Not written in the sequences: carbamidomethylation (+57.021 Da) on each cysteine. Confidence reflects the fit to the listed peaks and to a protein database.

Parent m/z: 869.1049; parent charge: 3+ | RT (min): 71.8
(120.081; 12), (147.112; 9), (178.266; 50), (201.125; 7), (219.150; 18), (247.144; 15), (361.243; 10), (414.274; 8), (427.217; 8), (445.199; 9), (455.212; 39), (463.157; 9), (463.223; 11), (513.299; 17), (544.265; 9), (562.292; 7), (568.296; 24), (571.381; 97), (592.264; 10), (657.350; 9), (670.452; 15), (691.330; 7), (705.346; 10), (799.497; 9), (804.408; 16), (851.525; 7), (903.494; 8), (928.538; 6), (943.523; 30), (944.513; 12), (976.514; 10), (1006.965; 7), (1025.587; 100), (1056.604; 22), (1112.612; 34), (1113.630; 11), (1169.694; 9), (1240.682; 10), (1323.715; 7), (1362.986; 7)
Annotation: y1+ +K 147.112 | y3+ +TL 361.243 | y5+ +PI 571.381 | y6+ +V 670.452 | y7+ +E 799.497 | y8+ +E 928.538 | y9+ +P 1025.587 | y9++ 513.299 | y10+ +S 1112.612 | y11+ +Q 1240.682 | b2+ +VF 247.144 | b4+ +SE 463.223 | b5+ +V 562.292 | b6+ +E 691.330 | b7+ +L 804.408 | b8+ +V 903.494 | y12-CH4SO+ 1323.715 | a2+ 219.150 | internal PEEV 455.212 | imm(F) 120.081
Leading candidate: VFSEVELVSNNM[Oxidation]QSPEEVPITLK
Confidence in the match: 0.99
Modifications: oxidation on M12; Chemical formula: C114H185N27O40S; Precursor error: -2.5 ppm; Matched intensity: 63%; Measured neutral mass: 2604.293 Da; Residues the ladder does not order: V1-F2, S3-E4, S9-M12, P19-I20, T21-L22

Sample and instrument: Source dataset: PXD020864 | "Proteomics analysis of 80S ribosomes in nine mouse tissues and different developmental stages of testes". Sample organism: Mus musculus. Recorded for this sample: material: kidney; time: adult; extract: 80S ribosome (monosome) proteins. Peptides were produced with trypsin as the protease. Precursors were fragmented using HCD; instrument: Orbitrap Fusion Lumos.